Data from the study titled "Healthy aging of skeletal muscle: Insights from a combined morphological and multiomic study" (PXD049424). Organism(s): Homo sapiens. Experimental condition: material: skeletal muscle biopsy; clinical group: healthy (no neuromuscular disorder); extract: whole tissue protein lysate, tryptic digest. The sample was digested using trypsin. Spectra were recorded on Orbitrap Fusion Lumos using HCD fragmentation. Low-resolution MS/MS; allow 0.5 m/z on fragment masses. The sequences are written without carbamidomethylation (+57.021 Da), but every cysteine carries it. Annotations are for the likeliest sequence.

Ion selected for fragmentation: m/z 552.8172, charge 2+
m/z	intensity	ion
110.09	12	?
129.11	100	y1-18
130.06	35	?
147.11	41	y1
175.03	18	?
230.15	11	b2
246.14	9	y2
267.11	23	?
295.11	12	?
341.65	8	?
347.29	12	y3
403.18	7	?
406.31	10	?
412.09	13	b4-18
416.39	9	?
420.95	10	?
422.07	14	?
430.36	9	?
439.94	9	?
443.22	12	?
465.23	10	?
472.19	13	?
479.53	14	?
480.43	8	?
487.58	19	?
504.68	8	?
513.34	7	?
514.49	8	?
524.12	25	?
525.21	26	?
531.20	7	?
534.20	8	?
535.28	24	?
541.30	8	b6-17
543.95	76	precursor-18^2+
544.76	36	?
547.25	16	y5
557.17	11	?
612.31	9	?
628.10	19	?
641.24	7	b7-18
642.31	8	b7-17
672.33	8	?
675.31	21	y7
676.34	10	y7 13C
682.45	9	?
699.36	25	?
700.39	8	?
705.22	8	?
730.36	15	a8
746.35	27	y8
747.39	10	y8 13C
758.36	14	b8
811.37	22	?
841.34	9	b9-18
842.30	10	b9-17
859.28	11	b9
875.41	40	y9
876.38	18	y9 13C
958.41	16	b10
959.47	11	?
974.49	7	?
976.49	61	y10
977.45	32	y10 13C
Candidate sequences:
* KTEAGATVTVK (confident)
Chemical formula: C47H85N13O17 | Calculated monoisotopic mass: 1103.6186 Da | Intensity explained: 53% | Bond coverage: 8 of 10 | Neutral mass: 1103.620 Da | Peptide ends: one end was not made by the enzyme